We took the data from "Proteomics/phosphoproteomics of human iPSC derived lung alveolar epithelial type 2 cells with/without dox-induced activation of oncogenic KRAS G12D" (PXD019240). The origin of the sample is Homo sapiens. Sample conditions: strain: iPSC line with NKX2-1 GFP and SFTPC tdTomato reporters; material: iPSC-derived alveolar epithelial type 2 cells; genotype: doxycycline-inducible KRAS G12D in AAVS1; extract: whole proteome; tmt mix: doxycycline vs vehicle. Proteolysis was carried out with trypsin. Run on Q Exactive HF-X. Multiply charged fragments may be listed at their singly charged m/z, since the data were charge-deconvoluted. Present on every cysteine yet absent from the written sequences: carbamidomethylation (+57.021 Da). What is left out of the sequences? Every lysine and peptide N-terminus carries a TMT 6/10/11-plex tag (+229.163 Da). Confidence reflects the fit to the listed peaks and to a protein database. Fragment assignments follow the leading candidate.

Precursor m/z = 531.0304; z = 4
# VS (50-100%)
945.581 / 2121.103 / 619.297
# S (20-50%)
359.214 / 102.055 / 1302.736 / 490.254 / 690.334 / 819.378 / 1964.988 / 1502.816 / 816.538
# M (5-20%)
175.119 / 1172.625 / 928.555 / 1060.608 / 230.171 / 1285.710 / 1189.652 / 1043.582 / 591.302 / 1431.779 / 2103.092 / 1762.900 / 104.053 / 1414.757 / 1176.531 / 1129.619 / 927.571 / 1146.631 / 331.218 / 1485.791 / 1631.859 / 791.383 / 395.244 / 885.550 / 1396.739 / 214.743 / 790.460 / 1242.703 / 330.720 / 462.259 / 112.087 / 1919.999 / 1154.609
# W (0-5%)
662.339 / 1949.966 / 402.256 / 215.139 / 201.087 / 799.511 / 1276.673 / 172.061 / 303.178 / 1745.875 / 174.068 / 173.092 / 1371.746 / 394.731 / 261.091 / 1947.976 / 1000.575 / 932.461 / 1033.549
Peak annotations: E immonium (102.055) | M immonium (104.053) | R-NH3 immonium (112.087) | EA-CO internal (173.092) | y_1 (175.119) | EA internal (201.087) | cleaved tag (230.171) | ME internal (261.091) | y_2 (303.178) | y_3++ (330.720) | a_1 (331.218) | b_1 (359.214) | a_2 (462.259) | b_2 (490.254) | a_3 (591.302) | b_3 (619.297) | a_4 (662.339) | b_4 (690.334) | a_5 (791.383) | y_4-NH3 (799.511) | y_4 (816.538) | b_5 (819.378) | y_5-H2O (927.571) | y_5-NH3 (928.555) | b_6 (932.461) | y_5 (945.581) | y_6-NH3 (1043.582) | y_6 (1060.608) | y_7-NH3 (1172.625) | b_8 (1176.531) | y_7 (1189.652) | y_8-NH3 (1285.710) | y_8 (1302.736) | y_9-NH3 (1414.757) | y_9 (1431.779) | y_10-NH3 (1485.791) | y_10 (1502.816) | y_11 (1631.859) | y_12-NH3 (1745.875) | y_12 (1762.900) | precursor (2121.103)
Possible identities: {"EMEAELEDERKQR": "high, 99%"}
Modified residues: only the fixed ones
Elemental formula: C82[13C]8H151N23[15N]2O31S
Calculated mass: 2120.0938 Da
Mass error: -0.6 ppm
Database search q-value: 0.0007
Taxon: Homo sapiens
Neutral mass: 2120.092 Da